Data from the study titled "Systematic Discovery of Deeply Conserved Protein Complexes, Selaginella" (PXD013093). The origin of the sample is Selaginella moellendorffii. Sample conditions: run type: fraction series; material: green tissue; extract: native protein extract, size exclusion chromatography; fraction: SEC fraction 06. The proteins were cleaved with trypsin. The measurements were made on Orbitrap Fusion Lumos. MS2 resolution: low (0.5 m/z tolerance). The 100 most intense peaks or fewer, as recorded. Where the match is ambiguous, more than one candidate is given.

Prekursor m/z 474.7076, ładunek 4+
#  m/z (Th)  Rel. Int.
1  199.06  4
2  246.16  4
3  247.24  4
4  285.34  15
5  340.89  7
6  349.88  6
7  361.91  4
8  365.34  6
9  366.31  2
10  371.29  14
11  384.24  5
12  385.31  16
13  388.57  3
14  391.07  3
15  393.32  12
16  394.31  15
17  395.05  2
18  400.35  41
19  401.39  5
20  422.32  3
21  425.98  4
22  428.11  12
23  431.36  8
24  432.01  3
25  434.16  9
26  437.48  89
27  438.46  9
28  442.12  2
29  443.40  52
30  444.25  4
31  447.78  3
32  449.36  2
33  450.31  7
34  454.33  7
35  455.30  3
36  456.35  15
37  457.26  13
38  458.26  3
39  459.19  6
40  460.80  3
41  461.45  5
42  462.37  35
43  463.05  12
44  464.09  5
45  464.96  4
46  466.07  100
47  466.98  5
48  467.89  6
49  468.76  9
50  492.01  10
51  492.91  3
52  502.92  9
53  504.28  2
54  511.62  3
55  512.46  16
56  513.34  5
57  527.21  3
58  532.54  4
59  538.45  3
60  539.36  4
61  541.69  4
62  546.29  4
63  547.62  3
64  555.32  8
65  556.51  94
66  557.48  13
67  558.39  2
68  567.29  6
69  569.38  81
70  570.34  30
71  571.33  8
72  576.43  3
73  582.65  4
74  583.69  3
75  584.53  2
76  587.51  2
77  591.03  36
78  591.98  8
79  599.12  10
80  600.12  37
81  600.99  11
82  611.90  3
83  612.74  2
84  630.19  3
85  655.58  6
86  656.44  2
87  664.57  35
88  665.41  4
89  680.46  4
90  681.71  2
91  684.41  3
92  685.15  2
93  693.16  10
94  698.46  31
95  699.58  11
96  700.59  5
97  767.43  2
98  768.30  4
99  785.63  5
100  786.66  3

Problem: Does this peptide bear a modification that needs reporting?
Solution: Yes (oxidation on M14).

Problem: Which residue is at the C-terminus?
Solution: K = lysine.

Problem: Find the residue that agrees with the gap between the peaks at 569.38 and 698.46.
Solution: The observed gap, 129.08, agrees with the residue mass of glutamate (E), 129.04.

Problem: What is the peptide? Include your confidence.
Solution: SKDHQEEQESEGFM[+15.9949]AK
Confidence in the match: 0.99

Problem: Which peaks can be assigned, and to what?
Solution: 285.34: y5²⁺ | 365.34: y3 | 393.32: y7²⁺ | 400.35: b10³⁺ | 428.11: b7²⁺ | 443.40: b11³⁺ | 462.37: b12³⁺ | 492.01: b8²⁺ | 512.46: y4 | 513.34: y4 M+1 | 556.51: b9²⁺ | 569.38: y5 | 570.34: y5 M+1 | 591.03: b10-H2O²⁺ | 600.12: b10²⁺ | 664.57: b11²⁺ | 693.16: b12²⁺ | 698.46: y6 | 699.58: y6 M+1

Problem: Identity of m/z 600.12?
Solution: The ion observed at m/z 600.12 is b10²⁺. It represents the first 10 residues (SKDHQEEQES), charge 2+.

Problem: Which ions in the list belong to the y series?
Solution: y3, y4, y5, y6 and y7.

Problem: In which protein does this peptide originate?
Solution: Water stress and hypersensitive response domain-containing protein (SELMODRAFT_437238, D8QPJ9), residues 19 to 34 (shared; other genes: 1).